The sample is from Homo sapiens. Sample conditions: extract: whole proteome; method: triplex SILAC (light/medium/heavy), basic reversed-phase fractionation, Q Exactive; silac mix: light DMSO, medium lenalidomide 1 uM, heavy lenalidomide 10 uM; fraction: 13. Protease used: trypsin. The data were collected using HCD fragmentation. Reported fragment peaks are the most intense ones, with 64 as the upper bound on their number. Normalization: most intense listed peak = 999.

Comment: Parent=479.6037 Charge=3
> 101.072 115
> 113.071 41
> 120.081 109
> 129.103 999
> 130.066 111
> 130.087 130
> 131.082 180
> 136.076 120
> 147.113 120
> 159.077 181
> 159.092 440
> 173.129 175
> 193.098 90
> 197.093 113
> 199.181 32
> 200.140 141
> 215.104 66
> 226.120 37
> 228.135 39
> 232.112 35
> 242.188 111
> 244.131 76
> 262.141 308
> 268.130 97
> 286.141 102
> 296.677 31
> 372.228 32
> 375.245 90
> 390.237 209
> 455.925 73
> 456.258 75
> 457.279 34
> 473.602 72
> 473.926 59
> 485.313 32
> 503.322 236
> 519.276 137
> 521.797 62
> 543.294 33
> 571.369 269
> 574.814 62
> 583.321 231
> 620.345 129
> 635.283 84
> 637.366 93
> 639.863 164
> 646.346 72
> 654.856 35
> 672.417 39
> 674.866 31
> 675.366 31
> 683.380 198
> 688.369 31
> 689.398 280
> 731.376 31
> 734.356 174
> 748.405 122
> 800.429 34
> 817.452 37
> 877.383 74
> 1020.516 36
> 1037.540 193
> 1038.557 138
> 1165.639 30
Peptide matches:
#1 ASLKGYQWLKDK (more likely than not)
#2 ASIKGYQWLKDK (less likely)
Mass alone cannot separate the I and L versions.
Peak identities for the first candidate:
147.113,y1 +K
262.141,y2 +D
390.237,y3 +K
503.322,y4 +L
689.398,y5 +W
817.452,y6 +Q
1037.540,y8 +GY
519.276,y8++
1165.639,y9 +K
583.321,y9++
639.863,y10++ +L
683.380,y11++ +S
455.925,y11+++
159.077,b2 +AS
457.279,b5 +LKG
620.345,b6 +Y
748.405,b7 +Q
129.103,y1-H2O
130.087,y1-NH3
244.131,y2-H2O
372.228,y3-H2O
485.313,y4-H2O
800.429,y6-NH3
1020.516,y8-NH3
574.814,y9-NH3++
674.866,y11-NH3++
731.376,b7-NH3
131.082,a2
473.602,precursor-H2O+++
473.926,precursor-NH3+++
242.188,internal-LK
543.294,internal-WLKD
101.072,immonium Q
136.076,immonium Y
159.092,immonium W
456.258,y11+++ iso1
675.366,y11-NH3++ iso1